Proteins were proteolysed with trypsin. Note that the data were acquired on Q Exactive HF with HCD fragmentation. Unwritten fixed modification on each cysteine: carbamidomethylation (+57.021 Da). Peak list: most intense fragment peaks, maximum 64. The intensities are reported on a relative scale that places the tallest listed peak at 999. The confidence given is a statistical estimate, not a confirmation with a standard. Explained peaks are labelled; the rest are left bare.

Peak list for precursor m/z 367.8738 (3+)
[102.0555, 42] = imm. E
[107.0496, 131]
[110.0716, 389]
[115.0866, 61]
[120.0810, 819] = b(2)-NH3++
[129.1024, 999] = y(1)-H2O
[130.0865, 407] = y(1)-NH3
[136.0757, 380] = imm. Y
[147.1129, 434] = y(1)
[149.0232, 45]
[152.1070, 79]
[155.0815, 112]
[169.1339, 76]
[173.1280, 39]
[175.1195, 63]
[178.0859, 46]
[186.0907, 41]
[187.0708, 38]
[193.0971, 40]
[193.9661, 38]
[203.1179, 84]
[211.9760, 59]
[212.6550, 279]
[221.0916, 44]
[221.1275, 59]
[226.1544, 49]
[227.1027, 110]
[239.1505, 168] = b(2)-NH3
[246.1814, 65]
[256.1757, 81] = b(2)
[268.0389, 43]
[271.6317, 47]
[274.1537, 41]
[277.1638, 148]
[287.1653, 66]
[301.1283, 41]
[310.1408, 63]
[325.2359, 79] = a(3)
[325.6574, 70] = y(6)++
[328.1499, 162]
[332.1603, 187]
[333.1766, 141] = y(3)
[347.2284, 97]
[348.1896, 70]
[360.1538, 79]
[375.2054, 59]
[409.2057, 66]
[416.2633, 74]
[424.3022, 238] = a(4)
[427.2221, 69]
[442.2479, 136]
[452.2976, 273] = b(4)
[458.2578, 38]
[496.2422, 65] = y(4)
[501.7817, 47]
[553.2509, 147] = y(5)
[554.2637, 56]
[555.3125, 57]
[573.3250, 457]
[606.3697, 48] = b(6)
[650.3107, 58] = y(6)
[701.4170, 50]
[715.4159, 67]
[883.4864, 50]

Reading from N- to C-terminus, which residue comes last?
Lysine (K).

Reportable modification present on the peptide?
No reportable modification.

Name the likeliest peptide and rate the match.
VRPVPGYGEK (very strong, 99%)